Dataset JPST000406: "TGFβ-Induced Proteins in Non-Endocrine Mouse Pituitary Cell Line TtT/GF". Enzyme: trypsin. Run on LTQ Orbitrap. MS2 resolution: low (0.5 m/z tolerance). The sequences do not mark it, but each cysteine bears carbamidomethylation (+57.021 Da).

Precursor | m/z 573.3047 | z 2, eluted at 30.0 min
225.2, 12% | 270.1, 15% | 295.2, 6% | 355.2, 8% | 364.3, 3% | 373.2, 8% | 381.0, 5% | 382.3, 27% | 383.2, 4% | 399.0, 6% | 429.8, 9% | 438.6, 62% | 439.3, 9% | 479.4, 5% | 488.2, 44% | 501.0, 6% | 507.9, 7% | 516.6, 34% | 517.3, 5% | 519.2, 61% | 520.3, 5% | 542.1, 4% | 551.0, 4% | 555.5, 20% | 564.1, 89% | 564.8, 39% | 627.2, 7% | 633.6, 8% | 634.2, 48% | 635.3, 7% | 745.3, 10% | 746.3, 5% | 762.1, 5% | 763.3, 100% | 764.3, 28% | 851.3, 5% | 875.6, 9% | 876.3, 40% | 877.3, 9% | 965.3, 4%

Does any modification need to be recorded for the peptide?
Yes. Mods: a heavy SILAC label on R10.

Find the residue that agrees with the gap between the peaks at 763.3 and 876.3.
The gap equals 113.0 and corresponds to leucine or isoleucine (L/I), which has a residue mass of 113.1.

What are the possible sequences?
LGVIEDHSNR(+6.02)
Match confidence: 99%

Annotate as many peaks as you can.
y2+ 295.2; y4+ 519.2; y5+ 634.2; y6+ 763.3; y7+ 876.3; y7++ 438.6; y8++ 488.2; y9++ 516.6; b3+ 270.1; b4+ 383.2; b6+ 627.2; b8+ 851.3; b9+ 965.3; y6-H2O+ 745.3; y7-H2O++ 429.8; a4+ 355.2; y3+ or y6++ 382.3; parent-H2O++ 564.1; y4+ iso1 520.3; y5+ iso1 635.3; y7+ iso1 877.3

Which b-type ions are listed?
b3, b4, b6, b8 and b9.

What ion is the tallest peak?
The peak at m/z 763.3 comes from y6+, that is, the last 6 residues (EDHSNR), charge 1+.

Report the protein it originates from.
Endoplasmin (Hsp90b1, P08113), residues 494 to 503.

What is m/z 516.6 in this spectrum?
It is y9++ at m/z 516.6: the last 9 residues (GVIEDHSNR), charge 2+.